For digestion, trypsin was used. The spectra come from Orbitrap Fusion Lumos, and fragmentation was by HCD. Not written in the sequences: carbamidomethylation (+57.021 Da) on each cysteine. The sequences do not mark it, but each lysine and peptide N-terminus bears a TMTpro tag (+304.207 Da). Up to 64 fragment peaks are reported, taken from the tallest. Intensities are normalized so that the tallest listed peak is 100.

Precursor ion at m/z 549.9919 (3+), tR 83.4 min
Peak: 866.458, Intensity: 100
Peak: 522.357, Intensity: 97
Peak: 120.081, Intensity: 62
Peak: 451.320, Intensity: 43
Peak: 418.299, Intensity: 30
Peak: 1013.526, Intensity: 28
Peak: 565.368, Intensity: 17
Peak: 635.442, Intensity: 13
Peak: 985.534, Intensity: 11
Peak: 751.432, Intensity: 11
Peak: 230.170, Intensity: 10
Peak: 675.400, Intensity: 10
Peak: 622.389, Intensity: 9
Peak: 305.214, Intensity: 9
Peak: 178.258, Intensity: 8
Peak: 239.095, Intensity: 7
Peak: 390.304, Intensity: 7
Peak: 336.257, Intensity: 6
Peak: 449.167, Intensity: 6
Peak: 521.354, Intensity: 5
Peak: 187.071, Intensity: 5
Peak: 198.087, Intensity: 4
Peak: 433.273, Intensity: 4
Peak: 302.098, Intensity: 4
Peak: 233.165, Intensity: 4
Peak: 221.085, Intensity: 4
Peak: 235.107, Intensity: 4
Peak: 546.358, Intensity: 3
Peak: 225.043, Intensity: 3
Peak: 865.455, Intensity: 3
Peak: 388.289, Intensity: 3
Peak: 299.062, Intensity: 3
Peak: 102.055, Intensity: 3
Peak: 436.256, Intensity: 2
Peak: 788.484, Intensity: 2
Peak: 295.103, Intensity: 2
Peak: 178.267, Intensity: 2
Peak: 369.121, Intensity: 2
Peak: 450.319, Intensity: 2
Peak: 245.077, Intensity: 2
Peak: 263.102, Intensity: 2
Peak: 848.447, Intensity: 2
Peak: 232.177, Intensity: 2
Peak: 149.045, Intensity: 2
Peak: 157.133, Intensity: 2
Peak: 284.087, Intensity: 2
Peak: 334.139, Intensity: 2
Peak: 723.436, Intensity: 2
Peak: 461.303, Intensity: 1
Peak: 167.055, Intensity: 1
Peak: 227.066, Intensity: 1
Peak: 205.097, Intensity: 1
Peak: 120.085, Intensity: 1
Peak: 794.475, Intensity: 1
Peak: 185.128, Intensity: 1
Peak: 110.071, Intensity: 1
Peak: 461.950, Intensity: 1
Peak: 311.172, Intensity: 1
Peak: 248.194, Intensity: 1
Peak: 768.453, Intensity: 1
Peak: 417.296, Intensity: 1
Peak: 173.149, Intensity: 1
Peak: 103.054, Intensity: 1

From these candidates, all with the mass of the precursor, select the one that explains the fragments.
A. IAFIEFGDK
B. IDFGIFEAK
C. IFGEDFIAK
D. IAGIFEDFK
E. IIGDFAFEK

It's C: IFGEDFIAK. Matching the b and y ions to the spectrum gives 2 for A, 3 for B, 9 for C, 3 for D and 2 for E.

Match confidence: 99%
Assignments: {"451.32": "y1", "522.36": "y2", "635.44": "y3", "418.30": "b1", "565.37": "b2", "622.39": "b3", "751.43": "b4", "866.46": "b5", "1013.53": "b6", "848.45": "b5-H2O", "390.30": "a1", "723.44": "a4", "985.53": "a6", "157.13": "internal-IA-CO", "185.13": "internal-IA", "187.07": "internal-GE", "205.10": "internal-FG", "227.07": "internal-ED-H2O", "235.11": "internal-DF-CO", "245.08": "internal-ED", "263.10": "internal-DF", "284.09": "internal-GED-H2O", "302.10": "internal-GED", "334.14": "internal-FGE", "449.17": "internal-FGED", "102.06": "imm(E)", "120.08": "imm(F)", "305.21": "whole tag"}